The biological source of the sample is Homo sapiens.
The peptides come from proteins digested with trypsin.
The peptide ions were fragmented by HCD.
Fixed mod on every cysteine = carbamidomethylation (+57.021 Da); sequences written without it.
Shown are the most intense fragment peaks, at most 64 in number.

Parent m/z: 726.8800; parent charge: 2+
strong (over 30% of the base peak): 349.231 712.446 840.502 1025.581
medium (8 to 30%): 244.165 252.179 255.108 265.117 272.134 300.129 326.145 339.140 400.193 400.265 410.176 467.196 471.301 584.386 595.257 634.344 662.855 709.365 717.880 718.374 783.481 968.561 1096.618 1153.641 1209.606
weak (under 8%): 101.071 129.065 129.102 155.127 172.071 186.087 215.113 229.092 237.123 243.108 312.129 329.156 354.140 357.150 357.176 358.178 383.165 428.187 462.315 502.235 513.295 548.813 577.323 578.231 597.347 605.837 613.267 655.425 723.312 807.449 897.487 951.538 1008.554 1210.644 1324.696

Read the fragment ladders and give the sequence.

At charge 2+, a precursor m/z of 726.8800 gives a neutral mass of 1451.745 Da.

With water plus a proton (19.018) as the starting point, the y ladder from the C-terminus reads:
y2 244.165: +225.147 = a gap that fits K + P (order open)
y3 400.265: +156.100 = R
y4 471.301: +71.036 = A
y5 584.386: +113.085 = L/I
y6 655.425: +71.039 = A
y7 712.446: +57.021 = G
y8 783.481: +71.035 = A
y9 840.502: +57.021 = G
y10 968.561: +128.059 = Q
y11 1025.581: +57.020 = G
y12 1096.618: +71.037 = A
y13 1153.641: +57.023 = G
y? 1324.696: +171.055 = a gap that fits G + N (order open)
From the last y ion to the intact peptide (MH+): 128.06 = a gap that fits Q, or A + G (order open)

The b ions, taken from the N-terminus, build up from a proton (1.007):
b? 129.065: +128.058 = a gap that fits Q, or A + G (order open)
b? 186.087: +57.022 = G
b? 243.108: +57.021 = G
b? 300.129: +57.021 = G
b? 357.150: +57.021 = G
b? 428.187: +71.037 = A
b? 613.267: +185.080 = a gap that fits A + N, or G + Q (order open)
b? 1209.606: +596.339 = an unread stretch
From the end of the b ladder to the whole peptide (MH+, less water): 225.14 = a gap that fits K + P (order open)

Combined: [128.058]GGGGAGQGAGALAR[225.147]. These steps give only the mass of each gap. L stands for leucine or isoleucine, which have the same mass.

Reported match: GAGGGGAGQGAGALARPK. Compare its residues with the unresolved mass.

128.058: GA, 128.059 by calculation
225.147: PK, 225.148 by calculation
Total: 1451.759 Da calculated, 1451.745 Da from the precursor.

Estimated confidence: fairly confident
Fragment ions: a2 = 101.071, b2 = 129.065, y1-H2O = 129.102, internal GGG = 172.071, b3 = 186.087, a4 = 215.113, internal GGGG = 229.092, b4 = 243.108, y2 = 244.165, a5 = 272.134, b5 = 300.129, a6 = 329.156, b6-H2O = 339.140, b6 = 357.150, a7 = 400.193, y3 = 400.265, b7-H2O = 410.176, b7 = 428.187, b8-H2O = 467.196, y4 = 471.301, y11²⁺ = 513.295, y12²⁺ = 548.813, y13²⁺ = 577.323, y5 = 584.386, b9-H2O = 595.257, y14²⁺ = 605.837, b9 = 613.267, y15²⁺ = 634.344, y6 = 655.425, y16²⁺ = 662.855, y7 = 712.446, prec-H2O²⁺ = 717.880, prec-NH3²⁺ = 718.374, b11-H2O = 723.312, y8 = 783.481, y9 = 840.502, y10-NH3 = 951.538, y10 = 968.561, y11-NH3 = 1008.554, y11 = 1025.581, y12 = 1096.618, y13 = 1153.641, b16 = 1209.606, y16 = 1324.696